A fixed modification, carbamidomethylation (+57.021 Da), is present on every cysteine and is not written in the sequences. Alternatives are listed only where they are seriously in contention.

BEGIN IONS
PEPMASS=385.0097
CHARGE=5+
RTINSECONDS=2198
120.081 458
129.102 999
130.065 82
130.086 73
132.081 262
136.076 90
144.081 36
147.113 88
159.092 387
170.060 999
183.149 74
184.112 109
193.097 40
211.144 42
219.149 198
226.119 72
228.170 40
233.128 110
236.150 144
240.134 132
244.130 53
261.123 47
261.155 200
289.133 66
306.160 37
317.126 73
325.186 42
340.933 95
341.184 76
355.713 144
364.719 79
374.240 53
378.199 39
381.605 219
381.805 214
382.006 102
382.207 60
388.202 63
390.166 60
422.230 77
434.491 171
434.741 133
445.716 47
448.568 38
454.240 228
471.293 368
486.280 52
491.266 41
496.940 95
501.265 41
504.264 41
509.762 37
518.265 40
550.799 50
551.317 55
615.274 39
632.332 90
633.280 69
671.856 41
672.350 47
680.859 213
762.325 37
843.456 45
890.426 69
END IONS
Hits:
* WFVKPYEKDEKPINK, probability 0.99
PTMs: none | Elemental formula: C92H137N21O24 | Mass error: -1.3 ppm | Bonds covered: 11 of 14 | Protein: Mediator of RNA polymerase II transcription subunit 13 (MED13, Q9UHV7) | Protein positions: 142-156 | Organism: Homo sapiens | Stretches of unproven order: W1-V3, E10-K11
Interpreted peaks: {"y1-H2O": 129.102, "imm. F": 120.081, "imm. W": 159.092, "y4": 471.293, "y11+++": 454.240, "p-NH3^5": 381.605, "p-NH3^5 13C": 381.805, "y11++": 680.859, "y2": 261.155, "y4++": 236.150, "y6-H2O++": 355.713, "internal-PY-CO": 233.128, "p-NH3^5 13C2": 382.006, "y12+++": 496.940, "imm. Y": 136.076, "y10++": 632.332, "y1": 147.113, "y6++": 364.719, "y7++": 422.230, "internal-PI-CO": 183.149, "y1-NH3": 130.086, "p-NH3^5 13C3": 382.207, "internal-PYE": 390.166, "y2-NH3": 244.130, "y3": 374.240, "y8++": 486.280, "y9++": 550.799, "internal-PY": 261.123, "y11-NH3++": 672.350, "y7": 843.456, "internal-PIN": 325.186, "internal-PI": 211.144, "internal-KDEK": 501.265, "y11-H2O++": 671.856, "internal-VK": 228.170, "internal-KPYE": 518.265, "internal-PYEKDE": 762.325, "a2": 306.160}

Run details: Organism: Homo sapiens. The proteins had been digested by trypsin. Fragmentation used: HCD.